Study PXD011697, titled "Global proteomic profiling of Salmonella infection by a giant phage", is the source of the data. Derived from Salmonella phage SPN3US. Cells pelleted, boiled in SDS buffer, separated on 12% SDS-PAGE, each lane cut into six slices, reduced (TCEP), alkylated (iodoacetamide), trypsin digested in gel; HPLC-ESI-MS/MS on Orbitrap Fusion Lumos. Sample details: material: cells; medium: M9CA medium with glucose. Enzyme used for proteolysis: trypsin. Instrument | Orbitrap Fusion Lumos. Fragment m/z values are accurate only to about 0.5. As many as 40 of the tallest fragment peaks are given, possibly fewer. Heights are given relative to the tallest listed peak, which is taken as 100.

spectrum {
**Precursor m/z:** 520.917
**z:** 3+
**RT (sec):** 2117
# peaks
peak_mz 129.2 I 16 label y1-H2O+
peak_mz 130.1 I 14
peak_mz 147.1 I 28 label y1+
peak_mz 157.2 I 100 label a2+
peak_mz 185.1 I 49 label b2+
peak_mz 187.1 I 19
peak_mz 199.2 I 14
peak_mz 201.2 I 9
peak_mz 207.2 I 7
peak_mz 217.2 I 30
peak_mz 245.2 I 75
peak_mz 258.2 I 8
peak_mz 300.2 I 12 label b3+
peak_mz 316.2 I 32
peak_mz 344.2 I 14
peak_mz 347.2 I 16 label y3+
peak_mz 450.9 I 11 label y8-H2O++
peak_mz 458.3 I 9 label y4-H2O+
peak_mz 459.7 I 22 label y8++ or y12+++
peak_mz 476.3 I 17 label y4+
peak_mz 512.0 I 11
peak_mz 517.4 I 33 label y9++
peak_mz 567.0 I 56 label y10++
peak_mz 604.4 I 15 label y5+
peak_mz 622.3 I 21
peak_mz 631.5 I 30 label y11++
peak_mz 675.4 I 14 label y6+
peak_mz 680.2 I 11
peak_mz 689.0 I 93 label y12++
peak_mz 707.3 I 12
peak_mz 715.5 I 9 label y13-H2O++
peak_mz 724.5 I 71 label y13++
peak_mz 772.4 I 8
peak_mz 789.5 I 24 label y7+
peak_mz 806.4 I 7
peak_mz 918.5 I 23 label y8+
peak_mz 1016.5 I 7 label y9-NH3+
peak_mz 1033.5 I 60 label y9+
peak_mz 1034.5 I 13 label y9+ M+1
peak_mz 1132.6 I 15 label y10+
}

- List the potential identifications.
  {"LADEVDENAKEAEK": "99%"}

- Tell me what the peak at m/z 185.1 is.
  The signal at m/z 185.1 corresponds to b2+, namely the first 2 residues (LA), charge 1+.

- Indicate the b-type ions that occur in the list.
  b2 and b3.

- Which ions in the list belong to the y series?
  y1, y3, y4, y5, y6, y7, y8, y9, y10, y11, y12 and y13.

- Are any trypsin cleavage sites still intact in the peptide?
  Missed after K10; count 1.